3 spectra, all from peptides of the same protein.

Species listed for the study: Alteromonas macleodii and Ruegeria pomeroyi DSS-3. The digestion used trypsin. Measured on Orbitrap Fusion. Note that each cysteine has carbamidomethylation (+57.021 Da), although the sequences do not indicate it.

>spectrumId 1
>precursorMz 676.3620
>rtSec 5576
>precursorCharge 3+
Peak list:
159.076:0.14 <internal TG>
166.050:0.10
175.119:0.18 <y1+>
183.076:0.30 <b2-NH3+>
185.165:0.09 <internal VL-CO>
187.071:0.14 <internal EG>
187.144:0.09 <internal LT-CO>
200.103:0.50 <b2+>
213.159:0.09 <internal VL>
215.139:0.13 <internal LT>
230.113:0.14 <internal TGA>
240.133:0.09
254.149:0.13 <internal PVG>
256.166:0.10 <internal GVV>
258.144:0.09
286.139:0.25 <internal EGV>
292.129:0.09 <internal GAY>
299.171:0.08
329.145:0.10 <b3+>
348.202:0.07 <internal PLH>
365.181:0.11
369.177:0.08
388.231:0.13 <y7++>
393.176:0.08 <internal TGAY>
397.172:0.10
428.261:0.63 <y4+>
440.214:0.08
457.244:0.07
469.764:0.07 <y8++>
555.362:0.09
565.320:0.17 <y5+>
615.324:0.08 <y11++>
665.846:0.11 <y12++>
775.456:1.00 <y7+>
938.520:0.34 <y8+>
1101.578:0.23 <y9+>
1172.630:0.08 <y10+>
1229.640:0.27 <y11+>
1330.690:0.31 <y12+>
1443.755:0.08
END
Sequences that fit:
#1 AQEGVVLTGAYYPLHPVGR (99%)

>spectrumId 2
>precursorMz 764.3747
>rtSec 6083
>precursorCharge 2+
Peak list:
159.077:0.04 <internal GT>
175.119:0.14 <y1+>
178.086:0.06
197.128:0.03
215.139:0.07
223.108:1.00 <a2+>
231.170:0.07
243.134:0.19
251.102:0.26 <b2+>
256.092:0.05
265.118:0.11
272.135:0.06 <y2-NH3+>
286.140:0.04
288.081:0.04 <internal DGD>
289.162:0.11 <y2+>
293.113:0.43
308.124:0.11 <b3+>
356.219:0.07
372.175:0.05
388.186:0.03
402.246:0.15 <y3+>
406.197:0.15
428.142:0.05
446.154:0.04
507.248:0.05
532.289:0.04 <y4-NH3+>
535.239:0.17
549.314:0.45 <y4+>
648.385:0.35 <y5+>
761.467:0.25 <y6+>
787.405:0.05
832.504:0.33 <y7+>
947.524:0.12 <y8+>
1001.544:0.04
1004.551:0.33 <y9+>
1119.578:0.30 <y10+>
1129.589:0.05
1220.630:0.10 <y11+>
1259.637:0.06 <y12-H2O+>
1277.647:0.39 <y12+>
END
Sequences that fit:
#1 SYGTDGDALVFLNR (99%)

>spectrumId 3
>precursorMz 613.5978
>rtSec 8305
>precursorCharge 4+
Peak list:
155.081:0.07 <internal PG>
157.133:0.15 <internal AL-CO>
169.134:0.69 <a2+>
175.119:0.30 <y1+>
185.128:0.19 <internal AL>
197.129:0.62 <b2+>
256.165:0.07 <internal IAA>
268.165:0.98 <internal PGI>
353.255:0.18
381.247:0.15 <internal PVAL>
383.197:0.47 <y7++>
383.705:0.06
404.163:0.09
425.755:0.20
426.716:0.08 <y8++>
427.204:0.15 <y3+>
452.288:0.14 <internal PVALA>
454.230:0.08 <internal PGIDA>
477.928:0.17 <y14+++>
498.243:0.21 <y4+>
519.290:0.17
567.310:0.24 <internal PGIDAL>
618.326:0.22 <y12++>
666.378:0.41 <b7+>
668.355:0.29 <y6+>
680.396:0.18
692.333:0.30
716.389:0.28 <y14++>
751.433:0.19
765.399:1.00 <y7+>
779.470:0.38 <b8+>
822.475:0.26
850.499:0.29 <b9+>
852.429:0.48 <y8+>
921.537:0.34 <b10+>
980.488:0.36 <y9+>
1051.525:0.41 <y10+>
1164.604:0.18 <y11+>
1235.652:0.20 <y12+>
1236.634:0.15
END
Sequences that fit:
#1 VPGIDALIAAVPVALAQSPGLAHDR (99%)

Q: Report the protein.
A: Transglycosylase, Slt family (SPO3555, Q5LMK8, Ruegeria pomeroyi).

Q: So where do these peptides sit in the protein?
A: SYGTDGDALVFLNR (76-89), VPGIDALIAAVPVALAQSPGLAHDR (220-244), AQEGVVLTGAYYPLHPVGR (478-496).

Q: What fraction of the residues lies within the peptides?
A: Covered residues: 58/668 (9%).